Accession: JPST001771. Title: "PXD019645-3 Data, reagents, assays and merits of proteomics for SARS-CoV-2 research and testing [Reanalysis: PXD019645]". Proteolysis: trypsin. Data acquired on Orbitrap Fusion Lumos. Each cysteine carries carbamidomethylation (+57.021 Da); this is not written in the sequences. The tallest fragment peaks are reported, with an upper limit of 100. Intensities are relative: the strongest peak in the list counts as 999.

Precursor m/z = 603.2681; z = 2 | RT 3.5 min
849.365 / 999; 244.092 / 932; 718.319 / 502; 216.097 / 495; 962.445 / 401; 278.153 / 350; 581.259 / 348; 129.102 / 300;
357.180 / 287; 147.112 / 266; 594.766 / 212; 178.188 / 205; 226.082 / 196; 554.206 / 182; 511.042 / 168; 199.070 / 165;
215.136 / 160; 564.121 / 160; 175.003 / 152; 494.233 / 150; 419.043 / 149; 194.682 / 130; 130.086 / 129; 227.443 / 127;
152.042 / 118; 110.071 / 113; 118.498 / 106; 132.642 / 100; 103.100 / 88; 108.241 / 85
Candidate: NEIMHSSEMK
Confidence: secure, 99%
Monoisotopic mass: 1204.5216 Da | Mass error: +0.0 ppm | Explained intensity: 70% | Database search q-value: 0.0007 | Observed mass: 1204.522 Da | Stretches of unproven order: N1-E2, S7-E8
Ion assignments: y1+ at 147.112 | y2+ at 278.153 | y4+ at 494.233 | y5+ at 581.259 | y6+ at 718.319 | y7+ at 849.365 | y8+ at 962.445 | b2+ at 244.092 | b3+ at 357.180 | y1-H2O+ at 129.102 | y1-NH3+ at 130.086 | b2-H2O+ at 226.082 | a2+ at 216.097 | immonium H at 110.071